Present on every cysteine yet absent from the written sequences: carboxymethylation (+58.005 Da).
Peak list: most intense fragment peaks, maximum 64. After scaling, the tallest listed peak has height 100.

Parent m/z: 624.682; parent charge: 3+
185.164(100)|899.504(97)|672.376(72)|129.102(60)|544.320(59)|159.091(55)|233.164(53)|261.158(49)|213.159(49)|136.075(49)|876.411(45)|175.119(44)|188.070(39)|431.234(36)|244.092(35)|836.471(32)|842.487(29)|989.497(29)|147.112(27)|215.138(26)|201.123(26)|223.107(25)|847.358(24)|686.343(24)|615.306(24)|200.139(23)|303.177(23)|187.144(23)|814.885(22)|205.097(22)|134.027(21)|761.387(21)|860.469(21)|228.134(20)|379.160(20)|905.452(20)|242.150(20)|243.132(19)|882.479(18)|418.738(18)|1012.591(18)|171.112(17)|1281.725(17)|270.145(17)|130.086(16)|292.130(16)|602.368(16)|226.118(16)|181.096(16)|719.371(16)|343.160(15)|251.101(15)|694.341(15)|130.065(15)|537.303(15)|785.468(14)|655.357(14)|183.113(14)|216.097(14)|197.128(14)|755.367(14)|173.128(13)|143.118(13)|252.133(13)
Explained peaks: 175.119 y1 +R; 303.177 y2 +Q; 431.234 y3 +Q; 544.320 y4 +L; 672.376 y5 +Q; 785.468 y6 +L; 842.487 y7 +G; 899.504 y8 +G; 1012.591 y9 +L; 1281.725 y12 +PTA; 213.159 b2 +VI; 655.357 y5-NH3; 882.479 y8-NH3; 185.164 a2; 228.134 int. LGG; 242.150 int. ALG; 252.133 int. PTA-H2O; 270.145 int. PTA; 379.160 int. SYQ; 136.075 immonium Y
Putative peptide: VISYQPTALGGLQLQQR
Confidence: 99%
PTMs: none | Molecular formula: C83H138N24O25 | Theoretical neutral mass: 1871.0265 Da | Bond coverage: 11 of 16 | Neutral mass: 1871.024 Da | Peptide ends: one end was not made by the enzyme

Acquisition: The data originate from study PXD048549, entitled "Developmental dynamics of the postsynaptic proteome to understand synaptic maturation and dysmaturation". The study covers Callithrix jacchus and Mus musculus. The study tracks how the protein composition of the postsynaptic density changes during brain development in mice (2 to 12 weeks) and common marmosets (0 to 24 months) using label-free proteomics of purified postsynaptic density fractions. This dataset holds a single marmoset brain run, so it supports no within-dataset comparison. Sample details: health: normal; time: adult; extract: postsynaptic density fraction. The protease here was trypsin. Acquisition details: instrument Q Exactive HF-X, fragmentation HCD.